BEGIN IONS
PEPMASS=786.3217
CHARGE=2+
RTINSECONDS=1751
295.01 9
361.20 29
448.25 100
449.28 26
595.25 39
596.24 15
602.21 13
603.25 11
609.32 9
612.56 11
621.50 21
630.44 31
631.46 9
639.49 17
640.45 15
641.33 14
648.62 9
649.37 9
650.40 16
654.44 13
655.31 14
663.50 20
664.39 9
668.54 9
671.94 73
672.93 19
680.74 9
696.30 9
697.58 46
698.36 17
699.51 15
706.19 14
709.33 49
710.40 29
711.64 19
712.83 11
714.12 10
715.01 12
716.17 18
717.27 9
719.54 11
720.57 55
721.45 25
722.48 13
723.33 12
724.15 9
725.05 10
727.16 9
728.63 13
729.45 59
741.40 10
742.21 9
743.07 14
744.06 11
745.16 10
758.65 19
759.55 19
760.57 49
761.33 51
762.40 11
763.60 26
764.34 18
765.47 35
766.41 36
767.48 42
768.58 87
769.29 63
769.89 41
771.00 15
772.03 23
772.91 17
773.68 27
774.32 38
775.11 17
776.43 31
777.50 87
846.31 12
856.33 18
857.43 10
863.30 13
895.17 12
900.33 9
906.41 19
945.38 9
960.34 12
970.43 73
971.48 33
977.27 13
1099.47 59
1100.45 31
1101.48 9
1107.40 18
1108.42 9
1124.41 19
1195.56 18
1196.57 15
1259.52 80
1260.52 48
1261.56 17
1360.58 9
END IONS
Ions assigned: 361.20: y2; 448.25: y3; 449.28: y3 13C; 595.25: y4; 596.24: y4 13C; 602.21: b5; 630.44: y9^2+; 680.74: y10^2+; 709.33: y5; 710.40: y5 13C; 729.45: y11^2+; 777.50: prec-H2O^2+; 846.31: b7-NH3; 856.33: y6; 857.43: y6 13C; 863.30: b7; 960.34: b8-NH3; 970.43: y7; 971.48: y7 13C; 977.27: b8; 1099.47: y8; 1100.45: y8 13C; 1107.40: b9-NH3; 1108.42: b9-NH3 13C; 1124.41: b9; 1259.52: y9; 1260.52: y9 13C; 1360.58: y10
Best candidate: NPTC[+57.0215]ENM[+15.9949]NFSWR (confident, 99%)
Mods: carbamidomethylation on C4 and oxidation on M7; Monoisotopic mass: 1570.6293 Da; Precursor error: -0.3 ppm; Share of listed intensity explained: 39%; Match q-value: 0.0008; Neutral mass: 1570.629 Da; Termini: one end was not made by the enzyme; Order taken from the database: W11-R12

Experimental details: Origin (species): Homo sapiens. Sample details: strain: HEK293T; material: cells; extract: anti-HA immunoprecipitate. The peptides come from proteins digested with trypsin. Precursors were fragmented using CID; instrument: LTQ Orbitrap Elite. Fragments were measured at unit resolution, so match them within 0.5 m/z.